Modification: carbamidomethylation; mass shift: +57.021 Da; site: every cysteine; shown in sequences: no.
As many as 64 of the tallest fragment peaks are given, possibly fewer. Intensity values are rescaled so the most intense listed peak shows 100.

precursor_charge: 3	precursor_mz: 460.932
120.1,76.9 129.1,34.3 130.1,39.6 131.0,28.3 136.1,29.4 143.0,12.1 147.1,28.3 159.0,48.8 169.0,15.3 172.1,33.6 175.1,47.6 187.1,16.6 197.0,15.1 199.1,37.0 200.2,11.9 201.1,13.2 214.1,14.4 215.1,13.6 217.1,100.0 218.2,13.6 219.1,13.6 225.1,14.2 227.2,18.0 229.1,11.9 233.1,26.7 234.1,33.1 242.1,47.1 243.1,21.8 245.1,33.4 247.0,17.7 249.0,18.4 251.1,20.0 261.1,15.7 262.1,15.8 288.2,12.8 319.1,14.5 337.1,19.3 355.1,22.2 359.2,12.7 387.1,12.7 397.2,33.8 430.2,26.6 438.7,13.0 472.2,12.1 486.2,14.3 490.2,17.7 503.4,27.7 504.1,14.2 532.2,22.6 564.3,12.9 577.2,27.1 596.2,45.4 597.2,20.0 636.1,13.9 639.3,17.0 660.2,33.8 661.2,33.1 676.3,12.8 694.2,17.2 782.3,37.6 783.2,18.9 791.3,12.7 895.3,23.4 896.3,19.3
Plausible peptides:
#1 MLLQLWAQHLK, 0.99
Modifications: none | Elemental formula: C65H105N17O14S | Monoisotopic mass: 1379.7748 Da | Intensity explained: 27% | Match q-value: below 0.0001 | Source protein: LD20590p (vers, Q9VTT2) | Location: 161-171 | Species: Drosophila melanogaster | Stretches of unproven order: M1-L2, L3-Q4, A7-Q8, H9-L10
Matched peaks: 147.1 y1; 159.0 Imm-W; 217.1 a2; 242.1 y2-H2O; 245.1 b2; 397.2 y3; 486.2 b4; 596.2 y5; 597.2 y5 M+1; 782.3 y6; 783.2 y6 M+1

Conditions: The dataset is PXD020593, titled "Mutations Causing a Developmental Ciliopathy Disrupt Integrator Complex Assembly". The study covers Drosophila melanogaster and Homo sapiens. The sample: strain: S2. Proteolysis was carried out with trypsin. Spectra were acquired on Orbitrap Fusion. Fragment tolerance: 0.5 m/z.